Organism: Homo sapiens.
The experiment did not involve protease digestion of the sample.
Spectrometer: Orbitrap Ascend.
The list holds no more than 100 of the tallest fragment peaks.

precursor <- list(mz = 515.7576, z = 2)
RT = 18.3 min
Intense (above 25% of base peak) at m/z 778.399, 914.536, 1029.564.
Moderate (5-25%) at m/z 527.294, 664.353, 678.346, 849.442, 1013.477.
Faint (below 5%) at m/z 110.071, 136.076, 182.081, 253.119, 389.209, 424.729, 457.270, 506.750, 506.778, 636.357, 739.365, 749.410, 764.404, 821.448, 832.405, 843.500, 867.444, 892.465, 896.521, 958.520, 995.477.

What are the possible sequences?
1) RQLEHNAY | almost certain, 99%

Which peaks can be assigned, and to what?
immonium H 110.071
immonium Y 136.076
y1 182.081
y2 253.119
parent-H2O 2+ 506.750
b4 527.294
a5 636.357
b5 664.353
b6 778.399
b7-NH3 832.405
b7 849.442

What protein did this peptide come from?
KIF-binding protein (KIFBP, Q96EK5), residues 237 to 244.

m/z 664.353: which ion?
m/z 664.353 = b5; the first 5 residues (RQLEH), charge 1+.

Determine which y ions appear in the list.
y1 and y2.

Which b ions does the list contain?
b4, b5, b6 and b7.